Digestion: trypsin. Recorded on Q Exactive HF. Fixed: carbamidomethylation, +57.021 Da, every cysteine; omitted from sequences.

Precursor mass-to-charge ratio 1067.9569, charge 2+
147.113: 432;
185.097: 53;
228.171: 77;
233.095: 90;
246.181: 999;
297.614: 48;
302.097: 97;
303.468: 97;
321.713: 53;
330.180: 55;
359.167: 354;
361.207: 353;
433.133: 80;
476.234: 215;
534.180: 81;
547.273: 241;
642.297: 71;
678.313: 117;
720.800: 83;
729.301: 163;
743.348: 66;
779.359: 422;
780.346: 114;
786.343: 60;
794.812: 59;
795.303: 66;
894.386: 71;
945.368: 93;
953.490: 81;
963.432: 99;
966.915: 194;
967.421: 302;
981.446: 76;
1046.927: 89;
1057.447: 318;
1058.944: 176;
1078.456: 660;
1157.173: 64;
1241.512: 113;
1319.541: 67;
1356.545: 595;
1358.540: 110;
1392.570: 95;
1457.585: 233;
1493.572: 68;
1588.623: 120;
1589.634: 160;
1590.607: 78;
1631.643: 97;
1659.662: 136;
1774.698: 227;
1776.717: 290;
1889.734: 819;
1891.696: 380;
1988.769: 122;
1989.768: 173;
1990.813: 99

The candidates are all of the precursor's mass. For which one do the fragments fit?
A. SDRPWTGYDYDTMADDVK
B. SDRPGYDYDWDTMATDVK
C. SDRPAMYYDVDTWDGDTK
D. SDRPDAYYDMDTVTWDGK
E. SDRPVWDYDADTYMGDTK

Choice A, SDRPWTGYDYDTMADDVK. How many b and y ions match? 28 for A, 10 for B, 5 for C, 5 for D and 5 for E.

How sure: secure, 99%
Ion assignments: 147.11 y1, 246.18 y2, 361.21 y3, 476.23 y4, 547.27 y5, 678.31 y6, 779.36 y7, 894.39 y8, 1057.45 y9, 1392.57 y12, 1776.72 y15, 966.92 y16++, 359.17 b3, 642.30 b5, 743.35 b6, 963.43 b8, 1078.46 b9, 1241.51 b10, 1356.55 b11, 1457.59 b12, 729.30 b12++, 1588.62 b13, 794.81 b13++, 1659.66 b14, 1774.70 b15, 1889.73 b16, 945.37 b16++, 1988.77 b17, 228.17 y2-H2O, 1058.94 parent-H2O++, 233.10 internal-TM, 302.10 internal-ADD, 967.42 y16++ iso1, 1589.63 b13 iso1, 1989.77 b17 iso1